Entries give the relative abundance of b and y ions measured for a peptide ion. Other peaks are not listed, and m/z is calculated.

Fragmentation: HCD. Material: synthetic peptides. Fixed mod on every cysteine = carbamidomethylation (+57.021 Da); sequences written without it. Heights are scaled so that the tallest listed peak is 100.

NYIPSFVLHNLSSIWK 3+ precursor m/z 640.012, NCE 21
278.1135,18 [b2]
391.1976,22 [b3]
764.4196,100 [y13++]
820.9616,33 [y14++]
902.4932,2 [y15++]

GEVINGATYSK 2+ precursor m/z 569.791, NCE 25
147.1128,2 [y1]
187.0713,41 [b2]
234.1448,7 [y2]
286.1397,64 [b3]
397.2082,6 [y3]
399.2238,11 [b4]
427.2243,6 [y8++]
476.7585,14 [y9++]
498.2558,9 [y4]
513.2667,2 [b5]
569.2930,6 [y5]
570.2882,3 [b6]
626.3144,33 [y6]
740.3574,100 [y7]
853.4414,73 [y8]
952.5098,26 [y9]

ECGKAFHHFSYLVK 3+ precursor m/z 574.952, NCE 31
147.1128,95 [y1]
246.1812,42 [y2]
290.0805,19 [b2]
359.2653,7 [y3]
447.2476,100 [y7++]
484.2138,8 [b8++]
515.7771,19 [y8++]
522.3286,6 [y4]
546.2341,3 [b5]
557.7480,10 [b9++]
589.3113,10 [y9++]
601.2640,7 [b10++]
609.3607,35 [y5]
624.8298,29 [y10++]
682.7957,31 [b11++]
688.8773,11 [y11++]
693.3025,3 [b6]
717.3881,78 [y12++]
739.3377,27 [b12++]
756.4291,64 [y6]
788.8719,8 [b13++]
797.4034,15 [y13++]
830.3614,22 [b7]
893.4880,31 [y7]
967.4203,3 [b8]
1030.5469,6 [y8]

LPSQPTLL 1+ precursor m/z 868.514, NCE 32
211.1441,22 [b2]
245.1860,18 [y2]
298.1761,15 [b3]
346.2336,5 [y3]
426.2347,73 [b4]
443.2864,100 [y4]
523.2875,3 [b5]
571.3450,7 [y5]
624.3351,25 [b6]
737.4192,18 [b7]
755.4298,20 [y7]

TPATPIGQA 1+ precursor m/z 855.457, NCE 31
199.1077,11 [b2]
218.1135,5 [y2]
270.1448,25 [b3]
275.1350,16 [y3]
371.1925,35 [b4]
468.2453,14 [b5]
485.2718,100 [y5]
581.3293,13 [b6]
586.3195,18 [y6]
638.3508,4 [b7]
754.4094,5 [y8]
766.4094,6 [b8]

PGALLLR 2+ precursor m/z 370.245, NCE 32
155.0815,22 [b2]
175.1190,22 [y1]
226.1186,15 [b3]
288.2030,5 [y2]
339.2027,3 [b4]
401.2871,10 [y3]
514.3712,12 [y4]
585.4083,22 [y5]
642.4297,100 [y6]

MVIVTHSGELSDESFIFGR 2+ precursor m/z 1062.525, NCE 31
175.1190,22 [y1]
231.1162,61 [b2]
344.2002,56 [b3]
681.3752,22 [b6]
790.8706,72 [y14++]
841.3945,33 [y15++]
855.4359,50 [y7]
890.9286,28 [y16++]
947.4707,28 [y17++]
1057.4949,17 [y9]
1067.5554,11 [b10]
1170.5790,28 [y10]
1356.6431,78 [y12]
1443.6750,100 [y13]
1580.7340,72 [y14]
1681.7816,56 [y15]
1780.8501,22 [y16]

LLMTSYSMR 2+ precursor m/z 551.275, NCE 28
175.1190,2 [y1]
227.1754,43 [b2]
358.2159,3 [b3]
393.1915,4 [y3]
438.1911,8 [y7++]
459.2636,2 [b4]
556.2548,8 [y4]
643.2868,21 [y5]
744.3345,48 [y6]
875.3750,100 [y7]
988.4590,13 [y8]